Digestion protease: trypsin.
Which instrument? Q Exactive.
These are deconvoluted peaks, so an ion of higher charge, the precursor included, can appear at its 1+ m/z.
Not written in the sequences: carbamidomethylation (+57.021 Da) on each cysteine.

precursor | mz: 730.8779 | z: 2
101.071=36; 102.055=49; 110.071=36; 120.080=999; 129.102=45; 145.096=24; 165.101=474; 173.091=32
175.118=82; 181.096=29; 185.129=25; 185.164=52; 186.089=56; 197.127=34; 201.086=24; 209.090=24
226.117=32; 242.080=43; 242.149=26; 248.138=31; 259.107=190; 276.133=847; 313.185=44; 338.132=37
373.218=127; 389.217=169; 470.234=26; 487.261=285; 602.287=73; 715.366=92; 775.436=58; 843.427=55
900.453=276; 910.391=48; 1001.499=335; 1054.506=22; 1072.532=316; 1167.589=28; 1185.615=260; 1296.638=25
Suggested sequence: FQLATGQLDNPTR (very high)
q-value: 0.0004
Order not shown by the fragments: F1-Q2, P11-T12
Explained peaks: immonium Q at 101.071, immonium F at 120.080, int(AT-CO) at 145.096, int(AT) at 173.091, y(1) at 175.118, int(LA) at 185.129, int(GQ) at 186.089, int(QL) at 242.149, a(2) at 248.138, b(2)-NH3 at 259.107, b(2) at 276.133, int(QLA) at 313.185, y(3) at 373.218, b(3) at 389.217, y(4)-NH3 at 470.234, y(4) at 487.261, y(5) at 602.287, y(6) at 715.366, y(7) at 843.427, y(8) at 900.453, y(9) at 1001.499, y(10) at 1072.532, y(11) at 1185.615, y(12)-NH3 at 1296.638